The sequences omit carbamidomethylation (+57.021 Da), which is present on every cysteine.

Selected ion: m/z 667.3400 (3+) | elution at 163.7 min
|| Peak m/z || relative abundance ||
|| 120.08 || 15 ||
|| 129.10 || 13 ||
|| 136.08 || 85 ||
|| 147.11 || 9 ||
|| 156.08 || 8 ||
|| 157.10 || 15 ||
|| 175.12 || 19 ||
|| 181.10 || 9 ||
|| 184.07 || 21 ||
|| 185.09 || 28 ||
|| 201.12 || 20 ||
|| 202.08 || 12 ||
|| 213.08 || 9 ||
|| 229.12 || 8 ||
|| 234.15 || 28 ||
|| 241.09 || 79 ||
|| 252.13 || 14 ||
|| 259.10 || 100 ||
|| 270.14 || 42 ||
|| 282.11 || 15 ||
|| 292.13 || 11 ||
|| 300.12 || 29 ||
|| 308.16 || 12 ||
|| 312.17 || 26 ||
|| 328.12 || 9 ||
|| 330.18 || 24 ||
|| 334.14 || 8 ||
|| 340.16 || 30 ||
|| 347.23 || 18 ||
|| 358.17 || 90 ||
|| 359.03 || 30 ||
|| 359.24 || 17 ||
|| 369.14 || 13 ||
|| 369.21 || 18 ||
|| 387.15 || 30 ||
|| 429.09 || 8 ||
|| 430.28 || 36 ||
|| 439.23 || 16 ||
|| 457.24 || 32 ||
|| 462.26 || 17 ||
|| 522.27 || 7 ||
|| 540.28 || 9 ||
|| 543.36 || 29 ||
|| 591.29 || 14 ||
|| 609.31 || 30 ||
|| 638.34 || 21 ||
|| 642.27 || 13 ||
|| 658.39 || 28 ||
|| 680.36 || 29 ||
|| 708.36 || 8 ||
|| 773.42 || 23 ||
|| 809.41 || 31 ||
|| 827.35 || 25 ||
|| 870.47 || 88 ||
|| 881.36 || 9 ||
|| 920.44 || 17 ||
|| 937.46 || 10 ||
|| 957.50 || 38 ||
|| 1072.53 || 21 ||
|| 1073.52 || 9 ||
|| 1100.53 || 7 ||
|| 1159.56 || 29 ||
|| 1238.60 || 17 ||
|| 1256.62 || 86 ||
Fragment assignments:
m/z 175.12: y1
m/z 359.24: y3
m/z 430.28: y4
m/z 543.36: y5
m/z 658.39: y6
m/z 773.42: y7
m/z 870.47: y8
m/z 957.50: y9
m/z 1072.53: y10
m/z 1159.56: y11
m/z 1256.62: y12
m/z 202.08: b2
m/z 259.10: b3
m/z 358.17: b4
m/z 457.24: b5
m/z 1238.60: y12-H2O
m/z 184.07: b2-H2O
m/z 241.09: b3-H2O
m/z 340.16: b4-H2O
m/z 439.23: b5-H2O
m/z 540.28: b6-H2O
m/z 330.18: a4
m/z 129.10: int GV-CO
m/z 157.10: int GV
m/z 185.09: int PS
m/z 201.12: int VT
m/z 229.12: int DI
m/z 282.11: int PSD-H2O
m/z 300.12: int PSD
m/z 328.12: int PDD
m/z 387.15: int PSDS
Best hit: (carb)-GTGVVTSVPSDSPDDIAALR
Match confidence: very strong, 99%
Mods: carbamylation on the N-terminus | Error: +6.2 ppm | From protein: Leucine--tRNA ligase, cytoplasmic (LARS1, Q9P2J5) | Residues whose order the peaks leave open: G1-T2, T6-V8, A18-L19

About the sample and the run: The specimen is from Homo sapiens. Experimental condition: strain: HEK293T; material: cells; method: Q Exactive, data-dependent MS/MS. Protein digestion was performed with trypsin. Fragmentation type: HCD.